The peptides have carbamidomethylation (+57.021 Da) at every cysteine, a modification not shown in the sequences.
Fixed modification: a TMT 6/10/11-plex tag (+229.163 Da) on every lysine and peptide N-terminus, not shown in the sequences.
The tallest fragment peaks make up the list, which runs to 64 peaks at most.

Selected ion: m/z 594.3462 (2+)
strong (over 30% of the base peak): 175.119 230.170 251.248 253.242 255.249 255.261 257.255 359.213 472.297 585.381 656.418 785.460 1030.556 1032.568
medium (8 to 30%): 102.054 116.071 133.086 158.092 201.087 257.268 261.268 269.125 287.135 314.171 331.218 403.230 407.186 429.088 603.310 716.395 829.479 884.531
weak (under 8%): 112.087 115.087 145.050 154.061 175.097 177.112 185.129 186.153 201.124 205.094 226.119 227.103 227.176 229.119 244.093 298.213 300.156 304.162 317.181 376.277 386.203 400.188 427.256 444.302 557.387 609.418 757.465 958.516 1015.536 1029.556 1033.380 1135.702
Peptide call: EILAEVER
Confidence: 0.99
Could also be: none
Mods: only the fixed ones | Error: +1.5 ppm | Intensity explained: 44% | Precursor neutral mass: 1186.678 Da
Peak annotations:
102.054  immonium E
112.087  immonium R-NH3
158.092  y1-NH3
175.119  y1
230.170  tag ion
287.135  y2-NH3
298.213  internal-ILA
300.156  internal-AEV
304.162  y2
314.171  internal-LAE
331.218  a1
359.213  b1
386.203  y3-NH3
403.230  y3
427.256  internal-ILAE
444.302  a2
472.297  b2
557.387  a3
585.381  b3
603.310  y5
656.418  b4
716.395  y6
757.465  a5
785.460  b5
829.479  y7
884.531  b6

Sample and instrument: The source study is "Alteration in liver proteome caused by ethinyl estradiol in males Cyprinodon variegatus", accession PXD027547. The origin of the sample is Cyprinodon variegatus. The proteins had been digested by trypsin. The peptides were measured on LTQ Orbitrap Elite.